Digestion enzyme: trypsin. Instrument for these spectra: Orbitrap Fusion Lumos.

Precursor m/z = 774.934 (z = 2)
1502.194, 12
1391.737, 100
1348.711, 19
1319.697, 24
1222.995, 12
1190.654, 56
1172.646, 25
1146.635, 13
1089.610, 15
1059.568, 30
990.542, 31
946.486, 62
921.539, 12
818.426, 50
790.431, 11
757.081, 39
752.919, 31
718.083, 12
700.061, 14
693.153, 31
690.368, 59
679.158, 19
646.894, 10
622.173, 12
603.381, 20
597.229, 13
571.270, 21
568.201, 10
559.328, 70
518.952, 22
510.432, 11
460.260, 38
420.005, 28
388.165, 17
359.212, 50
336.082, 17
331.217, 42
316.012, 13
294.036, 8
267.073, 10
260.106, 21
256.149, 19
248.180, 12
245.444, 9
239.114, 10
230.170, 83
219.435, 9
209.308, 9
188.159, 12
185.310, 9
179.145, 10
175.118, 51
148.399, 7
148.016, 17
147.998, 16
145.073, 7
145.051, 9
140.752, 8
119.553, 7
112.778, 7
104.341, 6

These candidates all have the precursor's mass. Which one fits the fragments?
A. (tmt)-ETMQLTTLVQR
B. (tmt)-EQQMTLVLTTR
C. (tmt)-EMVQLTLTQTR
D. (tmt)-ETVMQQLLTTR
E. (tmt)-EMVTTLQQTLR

D. Matching b and y ions: 5 for A, 5 for B, 3 for C, 13 for D and 4 for E.

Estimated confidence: 99%
Peaks accounted for: 175.118: y1 | 603.381: y5 | 990.542: y8 | 1089.610: y9 | 1190.654: y10 | 359.212: b1 | 460.260: b2 | 559.328: b3 | 690.368: b4 | 818.426: b5 | 946.486: b6 | 1059.568: b7 | 1172.646: b8 | 331.217: a1 | 790.431: a5 | 260.106: internal MQ | 388.165: internal MQQ | 230.170: whole tag